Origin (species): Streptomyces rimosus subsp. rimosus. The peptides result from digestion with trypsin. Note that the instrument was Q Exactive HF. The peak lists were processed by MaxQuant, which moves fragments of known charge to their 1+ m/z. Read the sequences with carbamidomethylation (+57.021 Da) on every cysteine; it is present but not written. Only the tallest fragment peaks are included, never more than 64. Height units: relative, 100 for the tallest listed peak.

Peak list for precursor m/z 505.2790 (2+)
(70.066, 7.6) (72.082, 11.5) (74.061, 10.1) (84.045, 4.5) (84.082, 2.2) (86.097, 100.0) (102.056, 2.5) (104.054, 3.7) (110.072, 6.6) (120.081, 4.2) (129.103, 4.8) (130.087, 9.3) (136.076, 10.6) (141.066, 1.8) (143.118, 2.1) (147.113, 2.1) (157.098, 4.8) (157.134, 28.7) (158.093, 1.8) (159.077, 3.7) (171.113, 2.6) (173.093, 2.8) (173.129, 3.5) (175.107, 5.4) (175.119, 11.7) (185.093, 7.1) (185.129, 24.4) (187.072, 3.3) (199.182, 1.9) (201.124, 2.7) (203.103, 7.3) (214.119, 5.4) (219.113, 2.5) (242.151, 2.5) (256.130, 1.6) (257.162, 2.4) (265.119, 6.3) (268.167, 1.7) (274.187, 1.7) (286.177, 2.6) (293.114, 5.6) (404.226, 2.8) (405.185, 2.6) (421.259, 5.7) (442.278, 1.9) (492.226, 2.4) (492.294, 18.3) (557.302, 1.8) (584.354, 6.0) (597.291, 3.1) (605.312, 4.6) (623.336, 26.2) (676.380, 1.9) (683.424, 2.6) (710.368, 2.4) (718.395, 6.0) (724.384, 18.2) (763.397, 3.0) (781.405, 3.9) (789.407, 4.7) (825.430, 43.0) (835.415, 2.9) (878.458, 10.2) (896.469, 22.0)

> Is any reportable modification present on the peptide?
No, none.

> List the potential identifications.
IATTMAFVR (0.99)

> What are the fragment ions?
72.082 -> imm V, 74.061 -> imm T, 86.097 -> imm L/I, 104.054 -> imm M, 120.081 -> imm F, 157.134 -> a2, 158.093 -> y1-NH3, 173.093 -> internal AT, 175.107 -> internal TT-CO, 175.119 -> y1, 185.093 -> internal TT-H2O, 185.129 -> b2, 203.103 -> internal TT, 219.113 -> internal AF, 257.162 -> y2-NH3, 268.167 -> b3-H2O, 274.187 -> y2, 286.177 -> b3, 404.226 -> y3-NH3, 421.259 -> y3, 492.294 -> y4, 623.336 -> y5, 724.384 -> y6, 825.430 -> y7, 878.458 -> y8-H2O, 896.469 -> y8

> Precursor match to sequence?
The computed m/z is 505.2786; the error is therefore +0.8 ppm.

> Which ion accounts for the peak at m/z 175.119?
At m/z 175.119 the ion is y1, which denotes the last residue (R), charge 1+.

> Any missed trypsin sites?
Zero.

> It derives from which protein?
Pyruvate dehydrogenase E1 component (aceE1, A0ABY3Z6V9), residues 509 to 517; the same sequence is also encoded elsewhere (other genes: 1).